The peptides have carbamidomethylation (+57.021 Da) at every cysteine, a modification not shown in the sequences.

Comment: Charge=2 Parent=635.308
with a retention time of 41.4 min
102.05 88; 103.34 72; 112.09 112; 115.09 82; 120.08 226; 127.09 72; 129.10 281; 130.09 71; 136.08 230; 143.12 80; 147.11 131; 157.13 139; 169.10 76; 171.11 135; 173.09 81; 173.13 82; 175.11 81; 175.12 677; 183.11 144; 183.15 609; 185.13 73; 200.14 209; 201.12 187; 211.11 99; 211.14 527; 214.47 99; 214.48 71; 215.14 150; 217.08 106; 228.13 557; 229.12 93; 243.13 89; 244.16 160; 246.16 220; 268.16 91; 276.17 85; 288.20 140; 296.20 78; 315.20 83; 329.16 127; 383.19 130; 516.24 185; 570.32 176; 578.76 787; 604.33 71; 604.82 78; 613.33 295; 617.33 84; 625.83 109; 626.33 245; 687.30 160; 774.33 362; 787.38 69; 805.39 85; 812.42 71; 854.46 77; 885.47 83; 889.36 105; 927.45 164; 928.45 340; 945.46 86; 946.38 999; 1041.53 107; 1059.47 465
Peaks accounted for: [(175.12, "y1 +R"), (516.24, "y4 +PEN[Deamidated]"), (687.30, "y6 +GN"), (774.33, "y7 +S"), (889.36, "y8 +D"), (946.38, "y9 +G"), (1059.47, "y10 +L"), (578.76, "y11++ +P"), (211.14, "b2 +LP"), (183.15, "a2"), (143.12, "int. LG-CO"), (171.11, "int. LG"), (268.16, "int. PLG"), (383.19, "int. PLGD"), (102.05, "imm. E"), (112.09, "imm. R-NH3")]
Proposed sequence: LPLGDSGNPEN[Deamidated]R
Estimated confidence: 98%
Intensity explained: 46% | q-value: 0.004 | Protein match: Collagen alpha-4(VI) chain (Col6a4, A0A2B4RH85) | Observed mass: 1268.601 Da

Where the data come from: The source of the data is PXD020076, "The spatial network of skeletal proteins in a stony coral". Sample source (organism): Stylophora pistillata. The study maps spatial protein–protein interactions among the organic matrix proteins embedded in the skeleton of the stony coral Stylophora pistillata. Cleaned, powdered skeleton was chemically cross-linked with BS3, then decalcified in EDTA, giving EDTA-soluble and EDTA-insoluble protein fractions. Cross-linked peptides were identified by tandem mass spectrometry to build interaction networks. Experimental condition: material: skeleton (cleaned skeletal powder); treatment: BS3 cross-linking; extract: EDTA-insoluble skeletal organic matrix. The proteins were cleaved with trypsin. Spectra from Q Exactive HF.